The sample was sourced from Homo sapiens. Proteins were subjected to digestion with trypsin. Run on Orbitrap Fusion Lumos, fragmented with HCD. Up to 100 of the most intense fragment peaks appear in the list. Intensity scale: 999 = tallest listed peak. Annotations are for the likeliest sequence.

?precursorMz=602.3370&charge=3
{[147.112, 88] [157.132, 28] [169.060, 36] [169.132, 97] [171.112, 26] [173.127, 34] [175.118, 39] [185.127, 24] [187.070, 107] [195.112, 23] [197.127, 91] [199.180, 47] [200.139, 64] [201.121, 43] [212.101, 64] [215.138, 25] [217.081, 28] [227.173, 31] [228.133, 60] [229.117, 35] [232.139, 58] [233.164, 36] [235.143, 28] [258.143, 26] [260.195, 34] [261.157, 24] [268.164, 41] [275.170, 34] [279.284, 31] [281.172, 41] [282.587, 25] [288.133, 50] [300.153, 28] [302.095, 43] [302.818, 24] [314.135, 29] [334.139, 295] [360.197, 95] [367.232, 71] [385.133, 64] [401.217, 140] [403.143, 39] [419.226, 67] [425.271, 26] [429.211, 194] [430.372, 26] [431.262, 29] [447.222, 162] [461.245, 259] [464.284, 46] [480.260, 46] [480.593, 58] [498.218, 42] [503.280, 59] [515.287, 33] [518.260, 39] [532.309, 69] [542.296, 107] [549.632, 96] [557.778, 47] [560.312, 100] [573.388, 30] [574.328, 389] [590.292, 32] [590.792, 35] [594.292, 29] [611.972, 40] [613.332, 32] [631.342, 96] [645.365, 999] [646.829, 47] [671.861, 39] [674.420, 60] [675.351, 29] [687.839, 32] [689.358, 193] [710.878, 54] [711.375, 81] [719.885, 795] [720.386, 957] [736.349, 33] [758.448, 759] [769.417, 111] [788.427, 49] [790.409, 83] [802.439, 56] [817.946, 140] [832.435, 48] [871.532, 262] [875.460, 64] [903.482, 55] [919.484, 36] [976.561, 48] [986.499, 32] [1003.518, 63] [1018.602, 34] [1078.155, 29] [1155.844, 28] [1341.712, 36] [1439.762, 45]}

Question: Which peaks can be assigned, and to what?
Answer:
ion	m/z
y1 +K	147.112
y2 +L	260.195
y4 +HY	560.312
y6 +LD	788.427
y7 +S	875.460
y8 +Q	1003.518
y11 +PLQ	1341.712
y12(2+) +P	719.885
y12(3+)	480.260
y13(2+) +V	769.417
y14(2+) +P	817.946
b1 +[+57.0215]-L	171.112
b2 +P	268.164
b3 +V	367.232
b4 +P	464.284
b6 +PL	674.420
y8-17	986.499
y9-17(2+)	557.778
y12-18(2+)	710.878
y12-17(2+)	711.375
y12(3+)+i	480.593
y12(2+)+i	720.386

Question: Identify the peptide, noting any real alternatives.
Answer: [+57.0215]-LPVPPLQQSLDHYLK
Confidence: 90%